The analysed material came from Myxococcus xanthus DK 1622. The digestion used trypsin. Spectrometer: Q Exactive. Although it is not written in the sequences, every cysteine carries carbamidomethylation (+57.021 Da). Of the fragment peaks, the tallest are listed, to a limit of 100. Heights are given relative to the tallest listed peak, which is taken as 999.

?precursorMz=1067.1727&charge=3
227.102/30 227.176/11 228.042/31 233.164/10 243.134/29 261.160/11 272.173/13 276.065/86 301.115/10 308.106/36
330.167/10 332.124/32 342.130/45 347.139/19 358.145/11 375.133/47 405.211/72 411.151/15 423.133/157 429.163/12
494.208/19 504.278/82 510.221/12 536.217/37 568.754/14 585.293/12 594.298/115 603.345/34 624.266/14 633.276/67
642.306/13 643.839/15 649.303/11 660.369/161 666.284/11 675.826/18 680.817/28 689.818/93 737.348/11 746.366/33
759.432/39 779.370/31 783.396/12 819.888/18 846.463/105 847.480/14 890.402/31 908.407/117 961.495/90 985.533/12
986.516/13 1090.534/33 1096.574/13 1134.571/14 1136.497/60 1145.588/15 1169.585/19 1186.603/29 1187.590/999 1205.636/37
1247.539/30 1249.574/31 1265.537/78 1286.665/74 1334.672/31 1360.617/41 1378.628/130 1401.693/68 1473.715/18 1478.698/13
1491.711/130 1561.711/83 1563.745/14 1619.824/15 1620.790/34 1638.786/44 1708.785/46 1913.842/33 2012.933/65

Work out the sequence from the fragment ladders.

The precursor m/z of 1067.1727 at charge 3+ translates to a neutral mass of 3198.496 Da.

Starting from water plus a proton (19.018), the y series reads from the C-terminus:
y(n) 405.211: +386.193 = a stretch that the mass alone does not identify
y(n) 504.278: +99.067 = V
y(n) 603.345: +99.067 = V
y(n) 660.369: +57.024 = G
y(n) 759.432: +99.063 = V
y(n) 846.463: +87.031 = S
y(n) 961.495: +115.032 = maybe D
y(n) 1090.534: +129.039 = E
y(n) 1187.590: +97.056 = P
y(n) 1286.665: +99.075 = V
y(n) 1401.693: +115.028 = D
y(n) 1561.711: +160.018 = C(+57.02)
y(n) 1708.785: +147.074 = F
Step from the final y ion to the whole peptide (MH+): 1490.72 = a stretch that the mass alone does not identify

Take a proton (1.007) as the start and read the b series from the N-terminus:
b2 243.134: +242.127 = possibly E + L/I, or K + N
b(n) 642.306: +399.172 = a stretch that the mass alone does not identify
b(n) 779.370: +137.064 = H
b(n) 908.407: +129.037 = E
b(n) 1136.497: +228.090 = possibly M + P, or N + N
b(n) 1265.537: +129.040 = E
b(n) 1378.628: +113.091 = L/I
b(n) 1491.711: +113.083 = L/I
b(n) 1638.786: +147.075 = F
b(n) 1913.842: +275.056 = possibly C(+57.02) + D

From these steps alone: [242.127][399.172]HE[228.090]ELLFCDVPE[115.032]SVGVV[386.193]. Mass does not tell L from I, so L stands for either.

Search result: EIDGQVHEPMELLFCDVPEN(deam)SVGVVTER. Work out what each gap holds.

242.127: EI, 242.127 by calculation
399.172: DGQV, 399.175 by calculation
228.090: PM, 228.093 by calculation
115.032: N(deam), 115.027 by calculation
386.193: TER, 386.191 by calculation
Whole peptide: calculated 3198.485 Da, measured 3198.496.

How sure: secure, 99%
Fragment annotation:
- 405.211: y3
- 504.278: y4
- 603.345: y5
- 660.369: y6
- 759.432: y7
- 846.463: y8
- 961.495: y9
- 1090.534: y10
- 1187.590: y11
- 594.298: y11(2+)
- 1286.665: y12
- 643.839: y12(2+)
- 1401.693: y13
- 1561.711: y14
- 1708.785: y15
- 243.134: b2
- 642.306: b6
- 779.370: b7
- 908.407: b8
- 1136.497: b10
- 568.754: b10(2+)
- 1265.537: b11
- 633.276: b11(2+)
- 1378.628: b12
- 689.818: b12(2+)
- 1491.711: b13
- 746.366: b13(2+)
- 1638.786: b14
- 819.888: b14(2+)
- 1913.842: b16
- 2012.933: b17
- 1169.585: y11-18
- 585.293: y11-18(2+)
- 890.402: b8-18
- 1247.539: b11-18
- 624.266: b11-18(2+)
- 1360.617: b12-18
- 680.817: b12-18(2+)
- 1473.715: b13-18
- 737.348: b13-18(2+)
- 1620.790: b14-18
- 330.167: a3
- 227.102: internal EP
- 227.176: internal LL
- 233.164: internal LF-28
- 261.160: internal LF
- 276.065: internal CD
- 301.115: internal DGQ
- 308.106: internal FC
- 342.130: internal PEN(deam)
- 358.145: internal EPM
- 375.133: internal CDV
- 423.133: internal FCD
- 429.163: internal PEN(deam)S
- 536.217: internal LFCD